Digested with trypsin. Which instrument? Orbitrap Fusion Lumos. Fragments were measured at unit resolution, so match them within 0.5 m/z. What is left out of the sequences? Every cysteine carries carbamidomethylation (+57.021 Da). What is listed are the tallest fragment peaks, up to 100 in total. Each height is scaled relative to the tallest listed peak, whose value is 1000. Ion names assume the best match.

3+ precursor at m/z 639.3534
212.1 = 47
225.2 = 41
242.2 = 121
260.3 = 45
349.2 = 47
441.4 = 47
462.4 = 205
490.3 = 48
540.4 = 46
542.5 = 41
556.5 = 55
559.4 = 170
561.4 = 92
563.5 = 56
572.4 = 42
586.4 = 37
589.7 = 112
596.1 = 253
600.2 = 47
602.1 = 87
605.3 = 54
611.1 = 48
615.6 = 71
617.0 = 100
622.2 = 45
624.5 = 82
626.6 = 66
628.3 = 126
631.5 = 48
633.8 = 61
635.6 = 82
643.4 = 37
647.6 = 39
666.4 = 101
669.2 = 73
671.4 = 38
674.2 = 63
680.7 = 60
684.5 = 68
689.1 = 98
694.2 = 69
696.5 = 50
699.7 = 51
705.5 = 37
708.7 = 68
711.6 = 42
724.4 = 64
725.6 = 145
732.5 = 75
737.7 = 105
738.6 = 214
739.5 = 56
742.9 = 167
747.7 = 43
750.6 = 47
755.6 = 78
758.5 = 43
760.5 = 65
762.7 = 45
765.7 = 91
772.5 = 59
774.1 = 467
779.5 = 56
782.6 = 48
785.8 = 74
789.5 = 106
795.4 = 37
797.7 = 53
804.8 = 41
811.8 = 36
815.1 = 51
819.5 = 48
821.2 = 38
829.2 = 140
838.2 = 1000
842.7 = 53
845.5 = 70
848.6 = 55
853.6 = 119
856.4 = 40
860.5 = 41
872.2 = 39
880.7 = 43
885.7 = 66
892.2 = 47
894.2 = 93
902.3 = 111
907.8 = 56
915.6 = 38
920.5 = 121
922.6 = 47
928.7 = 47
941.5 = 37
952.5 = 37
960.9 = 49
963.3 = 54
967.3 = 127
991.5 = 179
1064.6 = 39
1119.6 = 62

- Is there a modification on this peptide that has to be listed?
  No.

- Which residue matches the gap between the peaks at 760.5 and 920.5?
  They sit 160.0 apart, and that matches cysteine (C) with carbamidomethylation (residue mass 160.0).

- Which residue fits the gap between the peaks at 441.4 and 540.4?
  Delta = 99.0; match: valine (V) (residue mass 99.1).

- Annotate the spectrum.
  {"838.2": "y14 2+", "774.1": "y13 2+", "738.6": "y12 2+", "991.5": "y8", "829.2": "b14 2+ or y14-H2O 2+", "628.3": "y5-H2O", "920.5": "y7", "242.2": "b2 or y2-H2O", "902.3": "y15 2+", "689.1": "y11 2+", "624.5": "y10 2+", "760.5": "y6", "1119.6": "y9", "441.4": "b4", "540.4": "b5", "260.3": "y2"}

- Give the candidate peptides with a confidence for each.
  IQKAVEQKACNCLLLK 99%

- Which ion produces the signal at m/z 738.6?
  The signal at m/z 738.6 is annotated y12 2+: the last 12 residues (VEQKACNCLLLK), charge 2+.

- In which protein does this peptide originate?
  Beta-enolase (ENO3, A0ABM5EJR9), residues 328 to 343.

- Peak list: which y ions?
  y2, y6, y7, y8, y9, y10, y11, y12, y13, y14 and y15.

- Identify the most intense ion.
  The peak at m/z 838.2 belongs to y14 2+, i.e. the last 14 residues (KAVEQKACNCLLLK), charge 2+.